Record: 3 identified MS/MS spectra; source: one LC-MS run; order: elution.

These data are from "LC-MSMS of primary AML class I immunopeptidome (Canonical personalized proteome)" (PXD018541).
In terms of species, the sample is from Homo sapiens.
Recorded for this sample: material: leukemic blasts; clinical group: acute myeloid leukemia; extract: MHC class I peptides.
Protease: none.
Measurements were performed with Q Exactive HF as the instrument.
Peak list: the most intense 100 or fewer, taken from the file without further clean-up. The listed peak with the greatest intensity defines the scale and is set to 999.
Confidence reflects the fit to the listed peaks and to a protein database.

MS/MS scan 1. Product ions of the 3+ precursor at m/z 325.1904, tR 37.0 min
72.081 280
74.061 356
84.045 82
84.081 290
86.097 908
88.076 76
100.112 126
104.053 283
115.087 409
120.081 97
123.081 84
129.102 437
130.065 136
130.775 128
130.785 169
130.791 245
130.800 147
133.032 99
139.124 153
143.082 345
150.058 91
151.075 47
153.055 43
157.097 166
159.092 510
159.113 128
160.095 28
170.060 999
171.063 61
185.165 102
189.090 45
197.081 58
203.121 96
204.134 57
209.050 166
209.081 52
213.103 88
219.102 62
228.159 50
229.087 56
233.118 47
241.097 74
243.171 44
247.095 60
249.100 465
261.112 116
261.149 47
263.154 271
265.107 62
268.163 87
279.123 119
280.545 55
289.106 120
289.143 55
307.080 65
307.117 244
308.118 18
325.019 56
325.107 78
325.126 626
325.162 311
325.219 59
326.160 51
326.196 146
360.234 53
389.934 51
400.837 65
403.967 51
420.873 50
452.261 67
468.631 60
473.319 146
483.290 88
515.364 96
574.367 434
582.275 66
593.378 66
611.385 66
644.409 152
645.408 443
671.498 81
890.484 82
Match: WAAATLRGK 99%
Explained peaks: y1++ 74.061 | imm K-NH3 84.081 | imm L/I 86.097 | y1-H2O 129.102 | imm W 159.092 | imm W isotope 160.095 | y2 204.134 | y3 360.234 | y4 473.319 | y5 574.367 | y6 645.408

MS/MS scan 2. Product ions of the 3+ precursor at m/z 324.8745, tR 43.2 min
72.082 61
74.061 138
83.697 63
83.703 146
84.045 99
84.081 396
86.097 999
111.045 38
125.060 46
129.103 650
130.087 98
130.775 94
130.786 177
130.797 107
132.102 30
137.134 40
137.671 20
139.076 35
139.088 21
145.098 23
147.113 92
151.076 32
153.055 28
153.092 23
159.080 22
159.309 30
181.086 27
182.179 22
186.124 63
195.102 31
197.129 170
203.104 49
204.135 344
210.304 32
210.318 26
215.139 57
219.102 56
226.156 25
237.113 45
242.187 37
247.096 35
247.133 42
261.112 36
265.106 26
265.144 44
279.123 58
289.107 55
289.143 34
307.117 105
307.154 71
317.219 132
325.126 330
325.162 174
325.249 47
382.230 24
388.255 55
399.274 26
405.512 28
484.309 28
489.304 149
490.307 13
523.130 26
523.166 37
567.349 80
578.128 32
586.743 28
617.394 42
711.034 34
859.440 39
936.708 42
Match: ELLKTAIGK 99%
Explained peaks: y1++ 74.061 | imm E-H2O 84.045 | imm K-NH3 84.081 | imm L/I 86.097 | y1-H2O 129.103 | y1-NH3 130.087 | y1 147.113 | y2-H2O 186.124 | y2 204.135 | a2 215.139 | y3 317.219 | y4 388.255 | b4 484.309 | y5 489.304 | y5 isotope 490.307 | b5-H2O 567.349 | y6 617.394

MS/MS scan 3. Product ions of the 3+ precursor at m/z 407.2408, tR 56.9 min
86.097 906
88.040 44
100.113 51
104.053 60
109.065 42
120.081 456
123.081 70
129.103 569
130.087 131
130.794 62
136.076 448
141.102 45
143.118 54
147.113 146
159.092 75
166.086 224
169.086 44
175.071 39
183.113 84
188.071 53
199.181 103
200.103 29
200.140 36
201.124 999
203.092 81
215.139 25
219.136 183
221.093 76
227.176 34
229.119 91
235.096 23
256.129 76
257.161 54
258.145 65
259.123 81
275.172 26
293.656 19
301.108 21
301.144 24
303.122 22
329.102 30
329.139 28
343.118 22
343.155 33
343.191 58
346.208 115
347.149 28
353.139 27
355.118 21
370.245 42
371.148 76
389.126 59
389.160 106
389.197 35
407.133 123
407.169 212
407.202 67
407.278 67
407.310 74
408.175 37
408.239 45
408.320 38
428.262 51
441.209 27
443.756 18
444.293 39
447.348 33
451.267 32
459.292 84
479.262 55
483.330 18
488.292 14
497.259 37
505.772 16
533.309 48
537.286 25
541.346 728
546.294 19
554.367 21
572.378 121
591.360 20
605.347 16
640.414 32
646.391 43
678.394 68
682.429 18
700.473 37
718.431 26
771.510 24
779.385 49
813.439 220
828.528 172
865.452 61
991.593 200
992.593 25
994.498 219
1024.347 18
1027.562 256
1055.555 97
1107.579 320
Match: DLYGAKLIAQK 99%
Explained peaks: imm L/I 86.097 | a1 88.040 | y1-H2O 129.103 | y1-NH3 130.087 | imm Y 136.076 | y1 147.113 | a2 201.124 | b2 229.119 | y2-H2O 257.161 | y2-NH3 258.145 | y2 275.172 | y3 346.208 | int(GAKL) 370.245 | y4 459.292 | y5 572.378 | y6 700.473 | y7 771.510 | y8 828.528 | y9 991.593 | y9 isotope 992.593